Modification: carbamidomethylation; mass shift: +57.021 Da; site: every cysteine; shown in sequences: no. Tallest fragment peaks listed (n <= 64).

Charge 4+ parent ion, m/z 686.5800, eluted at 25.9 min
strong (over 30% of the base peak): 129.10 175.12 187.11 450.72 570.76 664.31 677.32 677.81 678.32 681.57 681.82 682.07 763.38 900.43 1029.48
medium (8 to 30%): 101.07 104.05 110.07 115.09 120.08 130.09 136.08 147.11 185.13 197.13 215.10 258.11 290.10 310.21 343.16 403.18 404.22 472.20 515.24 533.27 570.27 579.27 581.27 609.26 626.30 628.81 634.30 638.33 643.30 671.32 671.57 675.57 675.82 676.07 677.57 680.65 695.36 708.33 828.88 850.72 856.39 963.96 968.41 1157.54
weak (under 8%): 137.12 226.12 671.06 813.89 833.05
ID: (carb)-NSHYSKAATQLKDVQEHVMEAASR (strong)
Chemical formula: C114H183N37O40S; Calculated mass: 2742.3144 Da; Organism: Homo sapiens; Neutral mass: 2742.291 Da; Residues whose order the peaks leave open: N1-D13, A21-S23
Assigned peaks: y6+ = 664.31, y7+ = 763.38, y8+ = 900.43, y1+ = 175.12, y9+ = 1029.48, y8++ = 450.72, y12-NH3++ = 677.81, internal DV-CO = 187.11, y12-H2O++ = 677.32, y10-NH3++ = 570.76, immonium H = 110.07, y10-H2O++ = 570.27, internal DVQ = 343.16, y4+ = 404.22, immonium Q = 101.07, y10++ = 579.27, internal DV = 215.10, y11++ = 628.81, y5+ = 533.27, internal QE = 258.11, y10+ = 1157.54, immonium M = 104.05, y9++ = 515.24, immonium Y = 136.08, internal DVQE = 472.20

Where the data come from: Organism: Homo sapiens. Sample conditions: strain: HEK293; material: cells; extract: total proteome; method: SILAC labelling; fraction: 10. Digest: trypsin. Fragmentation was done with HCD.